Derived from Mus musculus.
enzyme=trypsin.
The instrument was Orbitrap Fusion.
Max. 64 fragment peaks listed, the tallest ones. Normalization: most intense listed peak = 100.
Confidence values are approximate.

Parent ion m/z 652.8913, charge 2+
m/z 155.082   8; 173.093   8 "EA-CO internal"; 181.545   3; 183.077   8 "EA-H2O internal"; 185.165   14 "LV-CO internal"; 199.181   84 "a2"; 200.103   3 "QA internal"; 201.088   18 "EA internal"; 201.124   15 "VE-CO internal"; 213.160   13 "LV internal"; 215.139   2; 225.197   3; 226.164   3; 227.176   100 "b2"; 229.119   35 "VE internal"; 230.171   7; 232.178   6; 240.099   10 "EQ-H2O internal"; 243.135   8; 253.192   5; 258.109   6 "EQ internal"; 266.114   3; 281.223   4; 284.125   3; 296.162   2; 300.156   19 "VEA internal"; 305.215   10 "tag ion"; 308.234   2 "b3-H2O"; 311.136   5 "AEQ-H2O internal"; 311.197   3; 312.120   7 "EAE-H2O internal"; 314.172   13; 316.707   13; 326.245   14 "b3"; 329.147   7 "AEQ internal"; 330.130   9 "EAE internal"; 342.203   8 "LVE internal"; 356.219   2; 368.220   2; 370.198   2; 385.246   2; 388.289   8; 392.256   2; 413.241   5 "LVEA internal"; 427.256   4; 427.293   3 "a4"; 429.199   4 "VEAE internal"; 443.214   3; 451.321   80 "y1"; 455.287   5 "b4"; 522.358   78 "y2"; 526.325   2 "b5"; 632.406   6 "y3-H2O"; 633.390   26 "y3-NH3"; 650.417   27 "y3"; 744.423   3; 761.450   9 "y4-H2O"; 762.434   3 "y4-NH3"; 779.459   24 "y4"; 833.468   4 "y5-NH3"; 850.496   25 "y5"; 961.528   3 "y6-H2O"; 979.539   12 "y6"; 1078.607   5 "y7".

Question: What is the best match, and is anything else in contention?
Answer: LLVEAEQAK[TMTpro]
Match confidence: near certain

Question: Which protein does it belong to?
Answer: Hyaluronan and proteoglycan link protein 1 (Hapln1, Q9QUP5), residues 42 to 50.

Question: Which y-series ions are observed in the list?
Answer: y1, y2, y3, y4, y5, y6 and y7.

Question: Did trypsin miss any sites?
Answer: Missed cleavages: none.